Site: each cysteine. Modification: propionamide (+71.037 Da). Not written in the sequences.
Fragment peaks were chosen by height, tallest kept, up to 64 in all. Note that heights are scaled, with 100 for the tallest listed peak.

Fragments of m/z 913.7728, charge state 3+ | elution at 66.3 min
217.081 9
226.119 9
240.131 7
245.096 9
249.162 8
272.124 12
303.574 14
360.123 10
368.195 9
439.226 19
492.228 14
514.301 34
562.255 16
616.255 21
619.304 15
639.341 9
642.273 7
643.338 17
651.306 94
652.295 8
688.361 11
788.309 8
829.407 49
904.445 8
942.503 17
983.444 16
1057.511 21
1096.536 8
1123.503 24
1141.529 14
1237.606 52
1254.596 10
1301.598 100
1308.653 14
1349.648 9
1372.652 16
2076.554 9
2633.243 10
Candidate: AAEASGEPQAAASLLAPM(ox)DLGEEPLER
Match probability: 90%
Precursor error: -3.8 ppm; Matched intensity: 78%; Bonds covered: 12 of 26; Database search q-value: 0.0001; Measured neutral mass: 2738.297 Da; Residues whose order the peaks leave open: A1-E3, A4-E7, P8-A11, A12-S13, P17-M18, G21-E22, P24-R27
Fragment ions: y11 (1301.598), y11++ (651.306), y11-CH4SO (1237.606), y7 (829.407), y4 (514.301), b13-H2O (1123.503), b7 (616.255), y9 (1057.511), y5 (643.338), y8 (942.503), b11 (983.444), y12 (1372.652), y11-CH4SO++ (619.304), y12-CH4SO (1308.653), b13 (1141.529), b3 (272.124), b14 (1254.596), internal-PM(ox)D (360.123), internal-PQ (226.119), internal-PQAA (368.195), b15-H2O (1349.648), internal-PM(ox) (245.096)

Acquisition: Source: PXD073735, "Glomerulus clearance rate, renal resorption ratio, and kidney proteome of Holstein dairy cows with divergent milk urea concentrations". Biological source: Bos taurus. Sample details: strain: German Holstein; material: kidney cortex and medulla; medium: total mixed ration, 15% crude protein. The peptides result from digestion with trypsin. The measurements were made on Q Exactive HF.